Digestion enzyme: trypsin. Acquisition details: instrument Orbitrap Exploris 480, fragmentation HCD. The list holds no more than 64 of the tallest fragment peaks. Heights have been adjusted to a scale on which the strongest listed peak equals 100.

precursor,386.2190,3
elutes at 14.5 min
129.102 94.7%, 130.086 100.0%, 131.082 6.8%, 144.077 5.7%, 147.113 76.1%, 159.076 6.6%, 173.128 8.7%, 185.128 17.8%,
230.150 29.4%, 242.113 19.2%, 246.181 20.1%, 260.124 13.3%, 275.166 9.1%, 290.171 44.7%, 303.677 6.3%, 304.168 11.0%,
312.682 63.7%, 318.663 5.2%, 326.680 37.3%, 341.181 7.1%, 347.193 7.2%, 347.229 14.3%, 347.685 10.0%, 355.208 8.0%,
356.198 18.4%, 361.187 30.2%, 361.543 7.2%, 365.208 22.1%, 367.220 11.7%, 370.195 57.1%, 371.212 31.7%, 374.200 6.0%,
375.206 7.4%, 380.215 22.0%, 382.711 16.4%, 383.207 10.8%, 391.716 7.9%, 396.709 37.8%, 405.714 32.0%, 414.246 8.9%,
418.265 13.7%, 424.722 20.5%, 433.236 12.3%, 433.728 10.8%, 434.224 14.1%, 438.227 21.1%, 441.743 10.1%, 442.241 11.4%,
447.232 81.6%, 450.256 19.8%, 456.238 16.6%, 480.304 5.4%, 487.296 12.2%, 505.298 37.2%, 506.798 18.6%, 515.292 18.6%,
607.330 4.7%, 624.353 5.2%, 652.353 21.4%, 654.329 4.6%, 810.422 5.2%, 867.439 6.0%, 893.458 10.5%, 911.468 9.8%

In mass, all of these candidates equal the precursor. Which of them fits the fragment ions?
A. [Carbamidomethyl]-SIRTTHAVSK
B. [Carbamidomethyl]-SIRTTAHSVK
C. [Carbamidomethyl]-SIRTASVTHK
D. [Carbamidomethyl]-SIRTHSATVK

Final answer: D, [Carbamidomethyl]-SIRTHSATVK.

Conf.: probable
Peaks accounted for: y1 147.113 | y2 246.181 | y3 347.229 | y4 418.265 | y5 505.298 | y8(2+) 450.256 | y9(2+) 506.798 | b3 414.246 | b4 515.292 | b5 652.353 | b5(2+) 326.680 | b6(2+) 370.195 | b7 810.422 | b7(2+) 405.714 | b8 911.468 | b8(2+) 456.238 | y1-H2O 129.102 | y1-NH3 130.086 | y8-NH3(2+) 441.743 | b6-H2O(2+) 361.187 | b7-H2O(2+) 396.709 | b8-H2O 893.458 | b8-H2O(2+) 447.232 | a2 230.150 | a4 487.296 | a5 624.353 | precursor-H2O(3+) 380.215 | int. SA-CO 131.082 | int. SA 159.076 | int. SAT-H2O 242.113 | int. SAT 260.124 | y8-NH3(2+) M+1 442.241